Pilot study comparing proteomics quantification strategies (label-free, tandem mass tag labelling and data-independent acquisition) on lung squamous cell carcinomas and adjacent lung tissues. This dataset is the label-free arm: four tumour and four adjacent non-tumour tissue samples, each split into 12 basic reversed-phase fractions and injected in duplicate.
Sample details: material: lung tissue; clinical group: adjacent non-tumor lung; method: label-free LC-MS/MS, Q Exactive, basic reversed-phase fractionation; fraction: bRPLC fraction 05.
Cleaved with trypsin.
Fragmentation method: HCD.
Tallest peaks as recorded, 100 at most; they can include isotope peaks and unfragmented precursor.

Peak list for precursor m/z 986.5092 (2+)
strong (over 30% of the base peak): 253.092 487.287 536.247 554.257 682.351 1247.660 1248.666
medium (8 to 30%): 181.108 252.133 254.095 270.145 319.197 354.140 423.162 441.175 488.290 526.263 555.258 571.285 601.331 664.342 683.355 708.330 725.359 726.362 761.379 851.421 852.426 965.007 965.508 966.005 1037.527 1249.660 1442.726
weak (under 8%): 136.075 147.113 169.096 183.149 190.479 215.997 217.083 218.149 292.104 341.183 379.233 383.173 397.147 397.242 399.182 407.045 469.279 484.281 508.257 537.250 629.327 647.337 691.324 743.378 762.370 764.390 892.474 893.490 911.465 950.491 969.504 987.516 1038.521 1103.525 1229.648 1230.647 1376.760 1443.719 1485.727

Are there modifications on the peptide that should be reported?
Yes: carbamylation on K6.

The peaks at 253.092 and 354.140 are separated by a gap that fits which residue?
Spacing 101.048 -> threonine (T), residue mass 101.048.

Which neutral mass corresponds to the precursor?
In daltons, 1971.004, from (m/z − 1.00728) × 2.

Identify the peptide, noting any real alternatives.
HDTSLK[Carbamyl]PISVSYNPATAK
Match confidence: firm

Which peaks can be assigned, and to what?
136.08 is imm Y; 147.11 is y1; 169.10 is PA internal; 217.08 is DT internal; 218.15 is y2; 252.13 is PAT-H2O internal; 253.09 is b2; 254.10 is b2 13C; 270.15 is PAT internal; 319.20 is y3; 341.18 is PATA internal; 354.14 is b3; 397.24 is PISV internal; 423.16 is b4-H2O; 441.18 is b4; 469.28 is y5-H2O; 487.29 is y5; 488.29 is y5 13C; 526.26 is a5; 536.25 is b5-H2O; 537.25 is b5-H2O 13C; 554.26 is b5; 555.26 is b5 13C; 601.33 is y6; 647.34 is PISVSY internal; 708.33 is b6-NH3; 725.36 is b6; 726.36 is b6 13C; 743.38 is b13++; 764.39 is y7; 851.42 is y8; 852.43 is y8 13C; 950.49 is y9; 1037.53 is y10; 1229.65 is y12-H2O; 1230.65 is y12-NH3; 1247.66 is y12; 1248.67 is y12 13C; 1249.66 is y12 13C2; 1485.73 is b13

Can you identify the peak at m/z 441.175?
The peak at m/z 441.175 is the ion b4, which here means the first 4 residues (HDTS), charge 1+.

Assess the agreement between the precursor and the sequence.
Theoretical m/z 986.5104; mass error -1.2 ppm.

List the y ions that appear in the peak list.
y1, y2, y3, y5, y6, y7, y8, y9, y10 and y12.

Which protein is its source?
Carbonic anhydrase 1 (CA1, P00915), residues 41 to 58.